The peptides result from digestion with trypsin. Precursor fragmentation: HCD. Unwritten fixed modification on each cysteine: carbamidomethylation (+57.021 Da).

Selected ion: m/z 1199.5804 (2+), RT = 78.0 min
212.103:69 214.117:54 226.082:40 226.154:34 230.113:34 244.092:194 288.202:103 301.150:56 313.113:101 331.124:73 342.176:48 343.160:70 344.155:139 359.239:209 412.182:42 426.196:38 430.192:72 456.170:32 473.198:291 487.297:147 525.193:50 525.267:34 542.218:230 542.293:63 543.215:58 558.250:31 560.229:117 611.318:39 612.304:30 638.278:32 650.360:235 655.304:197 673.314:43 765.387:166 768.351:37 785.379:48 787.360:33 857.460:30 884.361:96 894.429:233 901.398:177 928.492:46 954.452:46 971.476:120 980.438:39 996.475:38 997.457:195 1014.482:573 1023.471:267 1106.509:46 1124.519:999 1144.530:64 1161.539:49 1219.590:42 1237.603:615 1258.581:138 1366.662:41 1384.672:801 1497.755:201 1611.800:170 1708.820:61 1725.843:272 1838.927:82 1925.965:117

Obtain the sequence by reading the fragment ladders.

Charge 2+ and m/z 1199.5804 put the neutral mass of the precursor at 2397.146 Da.

Start at 19.018 (water plus a proton) and follow the y series from the C-terminus:
y2 288.202: +269.184 = tentatively L/I + R, order unknown
y3 359.239: +71.037 = A
y4 487.297: +128.058 = Q
y5 650.360: +163.063 = Y
y6 765.387: +115.027 = D
y7 894.429: +129.042 = E
y8 1023.471: +129.042 = E
y9 1124.519: +101.048 = T
y10 1237.603: +113.084 = L/I
y11 1384.672: +147.069 = F
y12 1497.755: +113.083 = L/I
y13 1611.800: +114.045 = N
y14 1725.843: +114.043 = N
y15 1838.927: +113.084 = L/I
y16 1925.965: +87.038 = S
Last y ion to MH+: 472.19 = an open gap

With a proton (1.007) as the starting point, the b ladder from the N-terminus reads:
b2 230.113: +229.106 = tentatively Q + T, order unknown
b3 344.155: +114.042 = N
b4 473.198: +129.043 = E
b5 560.229: +87.031 = S
b6 673.314: +113.085 = L/I
b7 787.360: +114.046 = N
b8 901.398: +114.038 = N
b9 1014.482: +113.084 = L/I

Result: [229.106]NESLNNLFLTEEDYQA[269.184], incomplete where a mass is shown. I and L are not distinguished.

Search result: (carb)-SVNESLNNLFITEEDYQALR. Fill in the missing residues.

229.106: (carb)-SV, 229.106 by calculation
269.184: LR, 269.185 by calculation
Its calculated mass is 2397.145 Da, and the precursor gives 2397.146.

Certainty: near certain, 99%
Peaks accounted for:
212.10 → b2-H2O
214.12 → int VN
226.08 → int NE-H2O
230.11 → b2
244.09 → int NE
288.20 → y2
313.11 → int NES-H2O
331.12 → int NES
342.18 → int LNN
343.16 → int VNE
344.16 → b3
359.24 → y3
430.19 → int VNES
456.17 → b4-NH3
473.20 → b4
487.30 → y4
542.22 → b5-H2O
560.23 → b5
650.36 → y5
655.30 → b6-H2O
673.31 → b6
765.39 → y6
787.36 → b7
894.43 → y7
901.40 → b8
996.48 → b9-H2O
997.46 → b9-NH3
1014.48 → b9
1023.47 → y8
1106.51 → y9-H2O
1124.52 → y9
1144.53 → b10-NH3
1219.59 → y10-H2O
1237.60 → y10
1366.66 → y11-H2O
1384.67 → y11
1497.76 → y12
1611.80 → y13
1708.82 → y14-NH3
1725.84 → y14
1838.93 → y15
1925.97 → y16